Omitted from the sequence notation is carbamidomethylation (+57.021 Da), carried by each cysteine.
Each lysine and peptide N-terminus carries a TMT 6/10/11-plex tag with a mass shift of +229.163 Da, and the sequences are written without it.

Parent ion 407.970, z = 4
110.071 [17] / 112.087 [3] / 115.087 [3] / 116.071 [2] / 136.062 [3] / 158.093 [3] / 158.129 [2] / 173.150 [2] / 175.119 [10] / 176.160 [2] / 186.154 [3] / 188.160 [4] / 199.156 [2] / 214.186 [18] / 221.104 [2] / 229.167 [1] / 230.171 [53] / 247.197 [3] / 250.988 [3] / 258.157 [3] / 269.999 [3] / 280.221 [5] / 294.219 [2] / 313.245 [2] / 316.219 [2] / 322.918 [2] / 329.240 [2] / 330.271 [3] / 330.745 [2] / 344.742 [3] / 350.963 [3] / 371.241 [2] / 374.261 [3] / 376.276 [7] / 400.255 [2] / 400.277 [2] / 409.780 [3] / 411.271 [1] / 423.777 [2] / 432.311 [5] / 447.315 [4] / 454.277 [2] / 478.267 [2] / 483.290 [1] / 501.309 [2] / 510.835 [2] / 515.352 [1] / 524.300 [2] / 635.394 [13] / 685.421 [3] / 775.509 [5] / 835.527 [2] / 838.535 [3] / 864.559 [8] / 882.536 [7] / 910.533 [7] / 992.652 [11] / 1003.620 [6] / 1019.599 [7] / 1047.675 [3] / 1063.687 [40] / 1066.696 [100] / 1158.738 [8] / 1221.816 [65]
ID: VAERPQHM(ox)LM(ox)R - 90%
Modifications: oxidation on M8 and oxidation on M10 | Chemical formula: C65[13C]4H118N21[15N]O19S2 | Bond coverage: 6 of 10 | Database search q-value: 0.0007 | From protein: Ribonucleoside-diphosphate reductase large subunit (RRM1, P23921) | Organism: Homo sapiens | Observed mass: 1627.851 Da | Residues the ladder does not order: E3-R4, P5-Q6, M8-M10
Fragment assignments:
m/z 175.119: y1
m/z 329.240: b1
m/z 400.277: b2
m/z 685.421: b4
m/z 910.533: b6
m/z 524.300: b7 2+
m/z 158.093: y1-NH3
m/z 258.157: y2-CH4SO
m/z 371.241: y3-CH4SO
m/z 882.536: a6
m/z 110.071: Imm-H
m/z 112.087: Imm-R-NH3
m/z 230.171: cleaved tag

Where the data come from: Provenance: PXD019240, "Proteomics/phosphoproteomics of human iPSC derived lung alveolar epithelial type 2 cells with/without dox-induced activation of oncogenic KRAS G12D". The sample comes from Homo sapiens. Sample conditions: strain: iPSC line with NKX2-1 GFP and SFTPC tdTomato reporters; material: iPSC-derived alveolar epithelial type 2 cells; genotype: doxycycline-inducible KRAS G12D in AAVS1; extract: whole proteome; tmt mix: doxycycline vs vehicle. Proteolytic enzyme: trypsin. Analysis was carried out on Q Exactive HF-X. Peaks come from MaxQuant's processed lists, in which most multiply charged fragments are given as 1+.